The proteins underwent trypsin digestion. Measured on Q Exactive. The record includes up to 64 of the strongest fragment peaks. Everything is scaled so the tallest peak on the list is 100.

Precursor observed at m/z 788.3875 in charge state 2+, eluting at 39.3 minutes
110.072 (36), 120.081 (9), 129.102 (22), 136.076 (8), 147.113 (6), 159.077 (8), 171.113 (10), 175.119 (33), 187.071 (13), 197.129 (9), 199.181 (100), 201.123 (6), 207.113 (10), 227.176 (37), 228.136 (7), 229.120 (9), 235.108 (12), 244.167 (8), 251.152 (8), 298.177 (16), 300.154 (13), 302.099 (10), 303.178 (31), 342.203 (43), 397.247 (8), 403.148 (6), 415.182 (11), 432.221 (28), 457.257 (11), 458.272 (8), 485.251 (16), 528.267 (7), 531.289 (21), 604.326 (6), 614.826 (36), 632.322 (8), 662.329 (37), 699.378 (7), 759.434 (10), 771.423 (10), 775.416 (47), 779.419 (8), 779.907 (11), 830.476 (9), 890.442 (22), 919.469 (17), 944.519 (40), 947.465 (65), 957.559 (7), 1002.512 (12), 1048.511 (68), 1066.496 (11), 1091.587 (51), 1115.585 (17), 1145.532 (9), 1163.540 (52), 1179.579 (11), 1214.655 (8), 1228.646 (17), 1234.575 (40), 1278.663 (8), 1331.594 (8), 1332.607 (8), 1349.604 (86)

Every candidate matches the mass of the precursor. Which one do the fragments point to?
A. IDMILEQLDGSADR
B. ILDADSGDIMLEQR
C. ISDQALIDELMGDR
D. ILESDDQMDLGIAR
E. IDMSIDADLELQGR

ILDADSGDIMLEQR (B). Ion types: b and y; matched: 2 for A, 10 for B, 2 for C, 4 for D and 2 for E.

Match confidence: very strong
Fragment ions: 159.077 = internal DA-CO, 175.119 = y1, 187.071 = internal DA, 199.181 = a2, 201.123 = internal LD-CO, 227.176 = b2, 229.120 = internal LD, 300.154 = internal LDA, 302.099 = internal DAD, 303.178 = y2, 342.203 = b3, 415.182 = internal LDAD, 432.221 = y3, 528.267 = b5, 771.423 = y6-H2O, 1048.511 = y9, 1145.532 = y10-H2O, 1163.540 = y10, 1234.575 = y11, 1331.594 = y12-H2O, 1332.607 = y12-H2O 13C, 1349.604 = y12